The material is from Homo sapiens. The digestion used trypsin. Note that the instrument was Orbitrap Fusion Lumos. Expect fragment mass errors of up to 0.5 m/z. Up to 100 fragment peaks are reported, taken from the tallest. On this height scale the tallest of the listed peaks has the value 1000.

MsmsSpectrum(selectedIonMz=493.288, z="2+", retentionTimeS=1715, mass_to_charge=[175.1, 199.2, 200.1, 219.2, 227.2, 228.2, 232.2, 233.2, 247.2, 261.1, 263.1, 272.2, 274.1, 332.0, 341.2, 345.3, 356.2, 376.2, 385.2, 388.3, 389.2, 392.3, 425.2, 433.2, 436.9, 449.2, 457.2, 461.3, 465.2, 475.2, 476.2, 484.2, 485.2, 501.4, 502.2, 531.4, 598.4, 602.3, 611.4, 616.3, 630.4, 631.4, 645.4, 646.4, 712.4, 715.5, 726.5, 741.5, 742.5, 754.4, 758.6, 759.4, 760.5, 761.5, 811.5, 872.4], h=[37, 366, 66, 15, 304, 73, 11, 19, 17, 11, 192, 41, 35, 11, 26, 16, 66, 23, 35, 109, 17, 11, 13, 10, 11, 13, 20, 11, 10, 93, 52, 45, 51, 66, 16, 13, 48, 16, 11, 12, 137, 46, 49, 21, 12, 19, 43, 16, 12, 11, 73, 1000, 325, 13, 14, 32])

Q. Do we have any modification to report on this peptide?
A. No, nothing to report.

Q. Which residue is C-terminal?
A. Arginine (R).

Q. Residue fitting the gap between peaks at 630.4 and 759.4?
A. A difference of 129.0 is observed; it matches glutamate (E), residue mass 129.0.

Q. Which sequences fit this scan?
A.
#1 IIEELNVR, probability 0.99

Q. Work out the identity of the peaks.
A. 175.1 y1; 199.2 a2; 227.2 b2; 274.1 y2; 356.2 b3; 388.3 y3; 389.2 y3 isotope; 457.2 a4; 485.2 b4; 501.4 y4; 502.2 y4 isotope; 598.4 b5; 630.4 y5; 631.4 y5 isotope; 759.4 y6; 760.5 y6 isotope; 872.4 y7